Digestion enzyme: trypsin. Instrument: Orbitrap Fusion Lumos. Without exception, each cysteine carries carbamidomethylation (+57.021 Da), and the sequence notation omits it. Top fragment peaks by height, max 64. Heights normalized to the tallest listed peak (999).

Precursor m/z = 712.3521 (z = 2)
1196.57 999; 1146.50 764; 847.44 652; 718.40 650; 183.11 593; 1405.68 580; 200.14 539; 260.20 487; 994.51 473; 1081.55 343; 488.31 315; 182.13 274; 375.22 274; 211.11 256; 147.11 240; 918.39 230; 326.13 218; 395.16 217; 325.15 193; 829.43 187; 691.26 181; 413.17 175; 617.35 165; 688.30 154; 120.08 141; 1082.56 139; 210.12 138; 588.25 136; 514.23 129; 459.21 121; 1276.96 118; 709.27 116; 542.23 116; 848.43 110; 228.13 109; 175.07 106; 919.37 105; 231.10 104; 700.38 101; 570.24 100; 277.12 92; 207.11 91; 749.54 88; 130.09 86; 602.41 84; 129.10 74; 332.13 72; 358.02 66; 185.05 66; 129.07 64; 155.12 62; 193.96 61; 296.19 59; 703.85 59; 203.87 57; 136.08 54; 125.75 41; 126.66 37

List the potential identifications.
QVDSFETELDIK, 99%

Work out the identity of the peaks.
imm(F) at 120.08; y1-H2O at 129.10; y1-NH3 at 130.09; y1 at 147.11; a2 at 200.14; b2-H2O at 210.12; b2-NH3 at 211.11; b2 at 228.13; ET internal at 231.10; y2 at 260.20; FE internal at 277.12; b3-H2O at 325.15; b3-NH3 at 326.13; y3 at 375.22; b4-NH3 at 413.17; TELD internal at 459.21; y4 at 488.31; y5 at 617.35; b6-H2O at 688.30; y6-H2O at 700.38; y6 at 718.40; y7-H2O at 829.43; y7 at 847.44; b8-H2O at 918.39; b8-NH3 at 919.37; y8 at 994.51; y9 at 1081.55; b10-H2O at 1146.50; y10 at 1196.57

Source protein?
Pyridoxal 5'-phosphate synthase subunit PdxT (pdxT, Q99W83), residues 107 to 118.

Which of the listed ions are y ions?
y1, y2, y3, y4, y5, y6, y7, y8, y9 and y10.

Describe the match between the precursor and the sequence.
Since the calculated m/z is 712.3512, the error works out to +1.3 ppm.

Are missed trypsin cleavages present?
There are none.